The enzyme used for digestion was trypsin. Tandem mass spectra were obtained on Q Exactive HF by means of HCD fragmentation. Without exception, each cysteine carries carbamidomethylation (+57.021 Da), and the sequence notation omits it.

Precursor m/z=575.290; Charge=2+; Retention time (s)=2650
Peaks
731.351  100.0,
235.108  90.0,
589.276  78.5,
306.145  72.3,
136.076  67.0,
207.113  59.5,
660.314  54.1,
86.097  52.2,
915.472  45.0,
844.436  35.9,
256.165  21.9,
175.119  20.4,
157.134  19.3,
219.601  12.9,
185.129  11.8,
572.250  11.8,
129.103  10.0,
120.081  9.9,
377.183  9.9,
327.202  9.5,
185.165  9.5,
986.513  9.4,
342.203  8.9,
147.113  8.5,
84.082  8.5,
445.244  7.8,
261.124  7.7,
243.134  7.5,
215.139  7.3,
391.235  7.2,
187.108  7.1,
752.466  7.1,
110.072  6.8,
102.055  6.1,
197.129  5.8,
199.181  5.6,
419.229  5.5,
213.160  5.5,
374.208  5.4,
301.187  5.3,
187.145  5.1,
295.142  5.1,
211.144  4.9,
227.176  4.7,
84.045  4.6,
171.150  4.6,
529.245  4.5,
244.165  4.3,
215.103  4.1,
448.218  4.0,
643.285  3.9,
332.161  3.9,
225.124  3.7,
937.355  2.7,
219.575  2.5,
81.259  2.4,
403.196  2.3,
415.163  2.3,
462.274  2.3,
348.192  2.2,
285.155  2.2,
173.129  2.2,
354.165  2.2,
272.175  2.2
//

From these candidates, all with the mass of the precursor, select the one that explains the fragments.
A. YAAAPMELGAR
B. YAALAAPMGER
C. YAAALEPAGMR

B: YAALAAPMGER.

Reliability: almost certain, 99%
Fragment ions: 175.119 y1 | 589.276 y5 | 295.142 y5++ | 660.314 y6 | 731.351 y7 | 844.436 y8 | 915.472 y9 | 986.513 y10 | 235.108 b2 | 306.145 b3 | 419.229 b4 | 572.250 y5-NH3 | 643.285 y6-NH3 | 207.113 a2 | 391.235 a4 | 157.134 int(AL-CO) | 185.129 int(AL) | 256.165 int(AAL) | 327.202 int(AALA) | 415.163 int(PMGE) | 84.045 immonium E-H2O | 86.097 immonium L/I | 102.055 immonium E | 136.076 immonium Y